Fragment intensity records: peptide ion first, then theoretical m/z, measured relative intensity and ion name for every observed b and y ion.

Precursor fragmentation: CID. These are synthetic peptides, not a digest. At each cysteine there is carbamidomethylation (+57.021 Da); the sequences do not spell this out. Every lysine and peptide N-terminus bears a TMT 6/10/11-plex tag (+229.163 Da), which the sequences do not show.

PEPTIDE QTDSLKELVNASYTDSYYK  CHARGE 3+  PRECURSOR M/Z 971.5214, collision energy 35
<peaks>
Peak: 358.229, Intensity: 8 <b1>
Peak: 376.276, Intensity: 31 <y1>
Peak: 459.276, Intensity: 4 <b2>
Peak: 539.339, Intensity: 21 <y2>
Peak: 566.342, Intensity: 12 <b6²⁺>
Peak: 574.303, Intensity: 52 <b3>
Peak: 628.306, Intensity: 4 <y8²⁺>
Peak: 630.864, Intensity: 52 <b7²⁺>
Peak: 661.335, Intensity: 6 <b4>
Peak: 687.406, Intensity: 44 <b8²⁺>
Peak: 702.402, Intensity: 19 <y3>
Peak: 720.846, Intensity: 4 <y10²⁺>
Peak: 736.940, Intensity: 77 <b9²⁺>
Peak: 770.380, Intensity: 6 <y11²⁺>
Peak: 774.419, Intensity: 10 <b5>
Peak: 789.434, Intensity: 90 <y4>
Peak: 793.961, Intensity: 77 <b10²⁺>
Peak: 826.922, Intensity: 8 <y12²⁺>
Peak: 829.480, Intensity: 71 <b11²⁺>
Peak: 872.996, Intensity: 50 <b12²⁺>
Peak: 891.443, Intensity: 10 <y13²⁺>
Peak: 904.461, Intensity: 33 <y5>
Peak: 954.528, Intensity: 56 <b13²⁺>
Peak: 1005.509, Intensity: 52 <y6>
Peak: 1062.565, Intensity: 100 <b15²⁺>
Peak: 1070.072, Intensity: 10 <y14²⁺>
Peak: 1106.081, Intensity: 15 <b16²⁺>
Peak: 1126.614, Intensity: 2 <y15²⁺>
Peak: 1131.677, Intensity: 8 <b6>
Peak: 1168.572, Intensity: 29 <y7>
Peak: 1170.130, Intensity: 60 <y16²⁺>
Peak: 1187.613, Intensity: 27 <b17²⁺>
Peak: 1227.644, Intensity: 4 <y17²⁺>
Peak: 1255.604, Intensity: 38 <y8>
Peak: 1260.720, Intensity: 10 <b7>
Peak: 1269.144, Intensity: 29 <b18²⁺>
Peak: 1278.168, Intensity: 10 <y18²⁺>
Peak: 1326.641, Intensity: 21 <y9>
Peak: 1373.804, Intensity: 4 <b8>
Peak: 1440.684, Intensity: 33 <y10>
Peak: 1472.872, Intensity: 8 <b9>
Peak: 1539.753, Intensity: 12 <y11>
Peak: 1586.915, Intensity: 2 <b10>
Peak: 1652.837, Intensity: 8 <y12>
Peak: 1657.953, Intensity: 4 <b11>
Peak: 1781.880, Intensity: 2 <y13>
</peaks>

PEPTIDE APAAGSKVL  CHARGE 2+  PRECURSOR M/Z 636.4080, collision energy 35
<peaks>
Peak: 231.170, Intensity: 2 <y2>
Peak: 301.207, Intensity: 42 <b1>
Peak: 398.260, Intensity: 2 <b2>
Peak: 469.297, Intensity: 6 <b3>
Peak: 486.308, Intensity: 12 <y8²⁺>
Peak: 521.326, Intensity: 23 <b7²⁺>
Peak: 540.334, Intensity: 10 <b4>
Peak: 570.861, Intensity: 32 <b8²⁺>
Peak: 588.428, Intensity: 5 <y3>
Peak: 597.356, Intensity: 4 <b5>
Peak: 675.460, Intensity: 5 <y4>
Peak: 684.388, Intensity: 2 <b6>
Peak: 732.482, Intensity: 14 <y5>
Peak: 803.519, Intensity: 11 <y6>
Peak: 874.556, Intensity: 6 <y7>
Peak: 971.609, Intensity: 100 <y8>
Peak: 1041.646, Intensity: 1 <b7>
</peaks>

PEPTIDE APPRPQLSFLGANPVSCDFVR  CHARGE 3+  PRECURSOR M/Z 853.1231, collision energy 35
<peaks>
Peak: 301.207, Intensity: 14 <b1>
Peak: 326.211, Intensity: 2 <b4²⁺>
Peak: 421.256, Intensity: 27 <y3>
Peak: 438.766, Intensity: 1 <b6²⁺>
Peak: 490.237, Intensity: 4 <y8²⁺>
Peak: 495.313, Intensity: 2 <b3>
Peak: 536.283, Intensity: 2 <y4>
Peak: 538.824, Intensity: 5 <b8²⁺>
Peak: 547.258, Intensity: 2 <y9²⁺>
Peak: 612.359, Intensity: 16 <b9²⁺>
Peak: 651.414, Intensity: 3 <b4>
Peak: 667.830, Intensity: 2 <y12²⁺>
Peak: 668.901, Intensity: 20 <b10²⁺>
Peak: 696.313, Intensity: 3 <y5>
Peak: 697.411, Intensity: 28 <b11²⁺>
Peak: 732.930, Intensity: 28 <b12²⁺>
Peak: 748.467, Intensity: 1 <b5>
Peak: 783.345, Intensity: 18 <y6>
Peak: 784.880, Intensity: 6 <y14²⁺>
Peak: 789.951, Intensity: 100 <b13²⁺>
Peak: 838.478, Intensity: 9 <b14²⁺>
Peak: 882.414, Intensity: 7 <y7>
Peak: 888.012, Intensity: 15 <b15²⁺>
Peak: 931.528, Intensity: 12 <b16²⁺>
Peak: 979.467, Intensity: 49 <y8>
Peak: 989.609, Intensity: 2 <b7>
Peak: 1032.028, Intensity: 4 <y18²⁺>
Peak: 1069.057, Intensity: 69 <b18²⁺>
Peak: 1076.641, Intensity: 4 <b8>
Peak: 1080.555, Intensity: 4 <y19²⁺>
Peak: 1093.510, Intensity: 13 <y9>
Peak: 1129.081, Intensity: 87 <y20²⁺>
Peak: 1142.591, Intensity: 4 <b19²⁺>
Peak: 1164.547, Intensity: 19 <y10>
Peak: 1192.125, Intensity: 9 <b20²⁺>
Peak: 1221.568, Intensity: 15 <y11>
Peak: 1223.710, Intensity: 6 <b9>
Peak: 1334.652, Intensity: 4 <y12>
Peak: 1336.794, Intensity: 4 <b10>
Peak: 1393.815, Intensity: 3 <b11>
Peak: 1464.852, Intensity: 6 <b12>
Peak: 1481.721, Intensity: 1 <y13>
Peak: 1568.753, Intensity: 2 <y14>
Peak: 1578.895, Intensity: 6 <b13>
Peak: 1906.948, Intensity: 2 <y17>
</peaks>

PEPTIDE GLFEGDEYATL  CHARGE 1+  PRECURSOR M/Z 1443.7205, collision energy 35
<peaks>
Peak: 547.344, Intensity: 9 <b3>
Peak: 676.387, Intensity: 26 <b4>
Peak: 733.408, Intensity: 7 <b5>
Peak: 848.435, Intensity: 100 <b6>
Peak: 977.478, Intensity: 54 <b7>
Peak: 1140.541, Intensity: 76 <b8>
Peak: 1211.578, Intensity: 86 <b9>
Peak: 1312.626, Intensity: 48 <b10>
</peaks>

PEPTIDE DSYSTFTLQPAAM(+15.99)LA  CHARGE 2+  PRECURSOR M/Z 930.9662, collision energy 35
<peaks>
Peak: 345.197, Intensity: 1 <b1>
Peak: 350.174, Intensity: 2 <y3>
Peak: 421.212, Intensity: 2 <y4>
Peak: 589.301, Intensity: 71 <y6>
Peak: 595.292, Intensity: 5 <b3>
Peak: 682.325, Intensity: 5 <b4>
Peak: 717.360, Intensity: 52 <y7>
Peak: 783.372, Intensity: 12 <b5>
Peak: 830.444, Intensity: 21 <y8>
Peak: 1031.488, Intensity: 8 <b7>
Peak: 1078.560, Intensity: 4 <y10>
Peak: 1144.572, Intensity: 81 <b8>
Peak: 1179.608, Intensity: 2 <y11>
Peak: 1266.640, Intensity: 2 <y12>
Peak: 1272.631, Intensity: 100 <b9>
Peak: 1440.721, Intensity: 5 <b11>
Peak: 1511.758, Intensity: 5 <b12>
</peaks>

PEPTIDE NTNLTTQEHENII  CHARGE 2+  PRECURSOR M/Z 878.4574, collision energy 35
<peaks>
Peak: 559.304, Intensity: 2 <b3>
Peak: 625.330, Intensity: 4 <y5>
Peak: 634.825, Intensity: 11 <b9²⁺>
Peak: 672.388, Intensity: 4 <b4>
Peak: 699.347, Intensity: 27 <b10²⁺>
Peak: 754.373, Intensity: 1 <y6>
Peak: 756.368, Intensity: 78 <b11²⁺>
Peak: 773.435, Intensity: 5 <b5>
Peak: 812.910, Intensity: 100 <b12²⁺>
Peak: 983.479, Intensity: 1 <y8>
Peak: 1002.542, Intensity: 5 <b7>
Peak: 1084.527, Intensity: 1 <y9>
Peak: 1131.584, Intensity: 12 <b8>
Peak: 1268.643, Intensity: 2 <b9>
</peaks>

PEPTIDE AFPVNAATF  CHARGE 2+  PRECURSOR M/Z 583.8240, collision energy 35
<peaks>
Peak: 267.134, Intensity: 47 <y2>
Peak: 338.171, Intensity: 6 <y3>
Peak: 448.276, Intensity: 12 <b2>
Peak: 523.251, Intensity: 18 <y5>
Peak: 545.328, Intensity: 6 <b3>
Peak: 644.397, Intensity: 12 <b4>
Peak: 719.372, Intensity: 6 <y7>
Peak: 758.440, Intensity: 12 <b5>
Peak: 829.477, Intensity: 18 <b6>
Peak: 900.514, Intensity: 100 <b7>
</peaks>

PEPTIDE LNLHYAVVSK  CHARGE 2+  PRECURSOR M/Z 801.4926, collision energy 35
<peaks>
Peak: 343.254, Intensity: 17 <b1>
Peak: 376.276, Intensity: 24 <y1>
Peak: 435.755, Intensity: 3 <b5²⁺>
Peak: 448.276, Intensity: 1 <y6²⁺>
Peak: 457.297, Intensity: 47 <b2>
Peak: 463.308, Intensity: 60 <y2>
Peak: 471.274, Intensity: 11 <b6²⁺>
Peak: 516.806, Intensity: 7 <y7²⁺>
Peak: 520.808, Intensity: 7 <b7²⁺>
Peak: 562.376, Intensity: 71 <y3>
Peak: 570.381, Intensity: 54 <b3>
Peak: 573.348, Intensity: 4 <y8²⁺>
Peak: 613.858, Intensity: 3 <b9²⁺>
Peak: 630.369, Intensity: 9 <y9²⁺>
Peak: 661.445, Intensity: 39 <y4>
Peak: 707.440, Intensity: 72 <b4>
Peak: 732.482, Intensity: 100 <y5>
Peak: 870.503, Intensity: 46 <b5>
Peak: 895.545, Intensity: 82 <y6>
Peak: 941.541, Intensity: 39 <b6>
Peak: 1032.604, Intensity: 83 <y7>
Peak: 1040.609, Intensity: 46 <b7>
Peak: 1139.677, Intensity: 34 <b8>
Peak: 1145.688, Intensity: 16 <y8>
Peak: 1226.709, Intensity: 9 <b9>
Peak: 1259.731, Intensity: 33 <y9>
</peaks>

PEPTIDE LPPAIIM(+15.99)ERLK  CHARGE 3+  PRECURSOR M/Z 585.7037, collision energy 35
<peaks>
Peak: 323.234, Intensity: 6 <y3²⁺>
Peak: 343.254, Intensity: 31 <b1>
Peak: 376.276, Intensity: 6 <y1>
Peak: 706.928, Intensity: 100 <y10²⁺>
Peak: 721.481, Intensity: 6 <b5>
</peaks>

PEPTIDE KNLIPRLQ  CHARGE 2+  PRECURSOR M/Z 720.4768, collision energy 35
<peaks>
Peak: 416.262, Intensity: 1 <y3>
Peak: 464.323, Intensity: 8 <b4²⁺>
Peak: 513.314, Intensity: 17 <y4>
Peak: 587.428, Intensity: 7 <b1>
Peak: 590.900, Intensity: 37 <b6²⁺>
Peak: 626.398, Intensity: 5 <y5>
Peak: 647.442, Intensity: 29 <b7²⁺>
Peak: 701.471, Intensity: 100 <b2>
Peak: 739.482, Intensity: 3 <y6>
Peak: 814.555, Intensity: 16 <b3>
Peak: 853.525, Intensity: 9 <y7>
Peak: 927.639, Intensity: 29 <b4>
Peak: 1024.692, Intensity: 1 <b5>
Peak: 1293.877, Intensity: 2 <b7>
</peaks>

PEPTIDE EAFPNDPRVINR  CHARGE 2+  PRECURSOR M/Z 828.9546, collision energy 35
<peaks>
Peak: 359.213, Intensity: 2 <b1>
Peak: 377.738, Intensity: 2 <y6²⁺>
Peak: 430.250, Intensity: 3 <b2>
Peak: 577.318, Intensity: 7 <b3>
Peak: 578.801, Intensity: 1 <b8²⁺>
Peak: 649.852, Intensity: 3 <y11²⁺>
Peak: 754.468, Intensity: 72 <y6>
Peak: 788.414, Intensity: 2 <b5>
Peak: 903.441, Intensity: 100 <b6>
Peak: 1080.591, Intensity: 2 <y9>
Peak: 1482.790, Intensity: 1 <b11>
</peaks>

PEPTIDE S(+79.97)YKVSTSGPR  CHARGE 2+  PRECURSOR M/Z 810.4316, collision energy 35
<peaks>
Peak: 259.140, Intensity: 2 <y5²⁺>
Peak: 272.172, Intensity: 9 <y2>
Peak: 329.193, Intensity: 35 <y3>
Peak: 352.190, Intensity: 4 <y7²⁺>
Peak: 397.169, Intensity: 26 <b1>
Peak: 416.225, Intensity: 26 <y4>
Peak: 517.273, Intensity: 34 <y5>
Peak: 530.819, Intensity: 7 <y8²⁺>
Peak: 552.299, Intensity: 9 <b5²⁺>
Peak: 560.232, Intensity: 10 <b2>
Peak: 602.823, Intensity: 11 <b6²⁺>
Peak: 604.305, Intensity: 81 <y6>
Peak: 612.351, Intensity: 100 <y9²⁺>
Peak: 646.339, Intensity: 10 <b7²⁺>
Peak: 674.849, Intensity: 80 <b8²⁺>
Peak: 703.373, Intensity: 53 <y7>
Peak: 723.376, Intensity: 50 <b9²⁺>
Peak: 917.490, Intensity: 9 <b3>
Peak: 1016.558, Intensity: 30 <b4>
Peak: 1060.631, Intensity: 25 <y8>
Peak: 1103.590, Intensity: 12 <b5>
Peak: 1223.695, Intensity: 80 <y9>
Peak: 1291.670, Intensity: 4 <b7>
Peak: 1348.691, Intensity: 37 <b8>
Peak: 1445.744, Intensity: 9 <b9>
</peaks>

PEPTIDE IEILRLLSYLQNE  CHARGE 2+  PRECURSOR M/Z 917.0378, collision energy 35
<peaks>
Peak: 343.254, Intensity: 5 <b1>
Peak: 390.162, Intensity: 2 <y3>
Peak: 472.297, Intensity: 11 <b2>
Peak: 484.329, Intensity: 1 <b6²⁺>
Peak: 503.246, Intensity: 2 <y4>
Peak: 540.871, Intensity: 4 <b7²⁺>
Peak: 584.387, Intensity: 7 <b8²⁺>
Peak: 585.381, Intensity: 8 <b3>
Peak: 665.918, Intensity: 7 <b9²⁺>
Peak: 666.309, Intensity: 12 <y5>
Peak: 681.393, Intensity: 1 <y11²⁺>
Peak: 698.465, Intensity: 6 <b4>
Peak: 722.460, Intensity: 10 <b10²⁺>
Peak: 745.914, Intensity: 9 <y12²⁺>
Peak: 753.341, Intensity: 4 <y6>
Peak: 786.490, Intensity: 25 <b11²⁺>
Peak: 843.511, Intensity: 100 <b12²⁺>
Peak: 854.566, Intensity: 9 <b5>
Peak: 866.425, Intensity: 3 <y7>
Peak: 967.650, Intensity: 5 <b6>
Peak: 1080.734, Intensity: 19 <b7>
Peak: 1135.611, Intensity: 5 <y9>
Peak: 1167.766, Intensity: 7 <b8>
Peak: 1248.695, Intensity: 5 <y10>
Peak: 1330.830, Intensity: 11 <b9>
Peak: 1361.779, Intensity: 6 <y11>
Peak: 1443.914, Intensity: 10 <b10>
Peak: 1490.821, Intensity: 6 <y12>
Peak: 1571.972, Intensity: 3 <b11>
</peaks>

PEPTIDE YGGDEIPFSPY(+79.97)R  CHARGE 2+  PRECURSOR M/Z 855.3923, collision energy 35
<peaks>
Peak: 393.234, Intensity: 9 <b1>
Peak: 450.255, Intensity: 3 <b2>
Peak: 507.276, Intensity: 6 <b3>
Peak: 515.201, Intensity: 13 <y3>
Peak: 602.233, Intensity: 12 <y4>
Peak: 622.303, Intensity: 64 <b4>
Peak: 749.302, Intensity: 5 <y5>
Peak: 751.346, Intensity: 76 <b5>
Peak: 846.355, Intensity: 100 <y6>
Peak: 864.430, Intensity: 44 <b6>
Peak: 959.439, Intensity: 20 <y7>
Peak: 961.483, Intensity: 5 <b7>
Peak: 1088.481, Intensity: 5 <y8>
Peak: 1108.551, Intensity: 10 <b8>
Peak: 1195.583, Intensity: 13 <b9>
Peak: 1203.508, Intensity: 7 <y9>
Peak: 1260.530, Intensity: 3 <y10>
Peak: 1317.551, Intensity: 11 <y11>
Peak: 1535.666, Intensity: 5 <b11>
</peaks>